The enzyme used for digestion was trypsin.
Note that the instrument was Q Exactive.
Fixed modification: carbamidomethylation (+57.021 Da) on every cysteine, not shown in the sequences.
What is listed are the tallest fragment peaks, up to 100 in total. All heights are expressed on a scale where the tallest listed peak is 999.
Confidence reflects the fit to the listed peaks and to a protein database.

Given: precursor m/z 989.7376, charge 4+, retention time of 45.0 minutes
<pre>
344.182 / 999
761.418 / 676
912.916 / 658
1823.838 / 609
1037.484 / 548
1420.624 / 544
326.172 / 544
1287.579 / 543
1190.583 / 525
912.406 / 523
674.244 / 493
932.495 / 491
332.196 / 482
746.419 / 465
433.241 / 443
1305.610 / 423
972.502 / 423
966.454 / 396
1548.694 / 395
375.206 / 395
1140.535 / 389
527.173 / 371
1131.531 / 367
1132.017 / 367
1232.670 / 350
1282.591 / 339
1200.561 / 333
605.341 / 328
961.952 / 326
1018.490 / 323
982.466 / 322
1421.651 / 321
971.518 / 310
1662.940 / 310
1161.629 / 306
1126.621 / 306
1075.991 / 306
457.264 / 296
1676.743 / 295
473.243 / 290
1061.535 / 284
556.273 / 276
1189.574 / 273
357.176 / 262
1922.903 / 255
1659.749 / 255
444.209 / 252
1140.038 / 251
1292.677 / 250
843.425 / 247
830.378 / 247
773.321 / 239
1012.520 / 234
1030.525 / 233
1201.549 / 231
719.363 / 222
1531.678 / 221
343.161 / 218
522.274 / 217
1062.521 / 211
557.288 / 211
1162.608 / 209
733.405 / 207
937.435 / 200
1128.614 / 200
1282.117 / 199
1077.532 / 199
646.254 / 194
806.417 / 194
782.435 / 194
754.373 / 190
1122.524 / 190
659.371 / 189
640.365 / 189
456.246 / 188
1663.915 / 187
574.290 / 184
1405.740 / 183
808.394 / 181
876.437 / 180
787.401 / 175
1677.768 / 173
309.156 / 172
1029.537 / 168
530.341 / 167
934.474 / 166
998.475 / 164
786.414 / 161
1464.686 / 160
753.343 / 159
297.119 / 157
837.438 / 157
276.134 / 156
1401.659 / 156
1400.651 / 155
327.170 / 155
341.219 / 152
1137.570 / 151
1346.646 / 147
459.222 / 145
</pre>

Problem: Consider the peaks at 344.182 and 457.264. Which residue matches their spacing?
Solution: It works out to 113.082, which fits leucine or isoleucine (L/I) (residue mass 113.084).

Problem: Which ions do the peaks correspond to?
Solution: {"b3-H2O+": 326.172, "int(VQD)": 343.161, "b3+": 344.182, "int(QDL)": 357.176, "int(SENL)": 444.209, "int(VQDL)": 456.246, "b4+": 457.264, "int(PVEF)": 473.243, "y8-H2O++": 522.274, "y4+": 530.341, "int(PVEFT)": 574.290, "y5+": 659.371, "y6+": 746.419, "b7+": 782.435, "y13-NH3++": 830.378, "y14++": 912.406, "y14++ isotope": 912.916, "y7+": 932.495, "y15++": 961.952, "b9-H2O+": 1012.520, "y16++": 1018.490, "y8+": 1061.535, "y17++": 1075.991, "y18-NH3++": 1131.531, "y18++": 1140.038, "y18++ isotope": 1140.535, "y19++": 1189.574, "y9+": 1190.583, "y21++": 1282.117, "y10-H2O+": 1287.579, "y10+": 1305.610, "y22++": 1346.646, "y11+": 1420.624, "y12-NH3+": 1531.678, "y12+": 1548.694, "y13-NH3+": 1659.749, "y13+": 1676.743, "y14+": 1823.838, "y15+": 1922.903}

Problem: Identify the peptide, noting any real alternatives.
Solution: TLELPVEFTYAEGQVQDLVFQQDDEEWSENLKR (fairly high, 90%)

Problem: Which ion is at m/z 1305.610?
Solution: m/z 1305.610 is identified as y10+, representing the last 10 residues (DEEWSENLKR), charge 1+.

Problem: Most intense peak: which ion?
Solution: It is b3+ at m/z 344.182: the first 3 residues (TLE), charge 1+.